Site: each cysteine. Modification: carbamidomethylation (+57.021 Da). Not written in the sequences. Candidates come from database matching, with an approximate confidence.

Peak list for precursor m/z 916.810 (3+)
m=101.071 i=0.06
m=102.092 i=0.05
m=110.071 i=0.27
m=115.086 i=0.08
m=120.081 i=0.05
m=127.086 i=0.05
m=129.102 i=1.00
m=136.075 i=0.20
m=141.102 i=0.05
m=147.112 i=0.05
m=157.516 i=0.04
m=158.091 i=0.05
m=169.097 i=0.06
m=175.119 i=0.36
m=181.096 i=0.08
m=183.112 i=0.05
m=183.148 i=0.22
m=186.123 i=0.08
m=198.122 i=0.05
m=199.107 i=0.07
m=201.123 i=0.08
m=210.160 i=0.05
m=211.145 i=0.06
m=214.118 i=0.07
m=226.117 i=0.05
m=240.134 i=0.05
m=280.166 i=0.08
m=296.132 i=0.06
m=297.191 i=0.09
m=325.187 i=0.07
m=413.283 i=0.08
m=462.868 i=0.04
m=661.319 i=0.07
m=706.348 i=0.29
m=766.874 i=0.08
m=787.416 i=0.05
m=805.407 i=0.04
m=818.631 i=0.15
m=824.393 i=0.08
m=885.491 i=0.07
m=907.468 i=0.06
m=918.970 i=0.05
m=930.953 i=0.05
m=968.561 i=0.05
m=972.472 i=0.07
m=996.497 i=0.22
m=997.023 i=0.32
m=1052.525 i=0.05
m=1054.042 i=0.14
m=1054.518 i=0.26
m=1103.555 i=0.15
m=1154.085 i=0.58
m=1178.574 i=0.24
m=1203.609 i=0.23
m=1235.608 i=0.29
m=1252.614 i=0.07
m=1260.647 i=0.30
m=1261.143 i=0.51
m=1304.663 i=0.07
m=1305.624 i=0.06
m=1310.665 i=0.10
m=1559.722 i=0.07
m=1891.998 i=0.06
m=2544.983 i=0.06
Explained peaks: 175.12 -> y_1 | 706.35 -> y_6 | 805.41 -> y_7 | 1304.66 -> y_12 | 996.50 -> y_18++ | 1054.04 -> y_19++ | 1103.56 -> y_20++ | 1154.09 -> y_21++ | 1203.61 -> y_22++ | 1261.14 -> y_23++ | 1310.67 -> y_24++ | 158.09 -> y_1-NH3 | 787.42 -> y_7-H2O | 1252.61 -> y_23-NH3++ | 210.16 -> b_2-H2O | 211.15 -> b_2-NH3 | 325.19 -> b_3-H2O | 120.08 -> immonium F | 136.08 -> immonium Y
Possible sequences:
#1 KVN[Deamidated]VTVDYIRPASPATETVPAFSER | 90%
Modifications: deamidation on N3
Chemical formula: C122H194N32O40
Explained intensity: 39%
Protein: Staphylococcal nuclease domain-containing protein 1 (SND1, Q7KZF4)
Position in protein: 414-438
Observed mass: 2747.408 Da

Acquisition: Species of origin: Homo sapiens. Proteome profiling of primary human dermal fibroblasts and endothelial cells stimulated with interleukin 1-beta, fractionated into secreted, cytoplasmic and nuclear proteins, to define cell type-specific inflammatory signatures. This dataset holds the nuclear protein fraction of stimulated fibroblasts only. The sample: material: fibroblast cells; treatment: interleukin 1-beta; extract: nuclear protein fraction; method: data-dependent LC-MS/MS, Q Exactive, label-free. Digestion enzyme: trypsin. The technique used to fragment the peptides was HCD.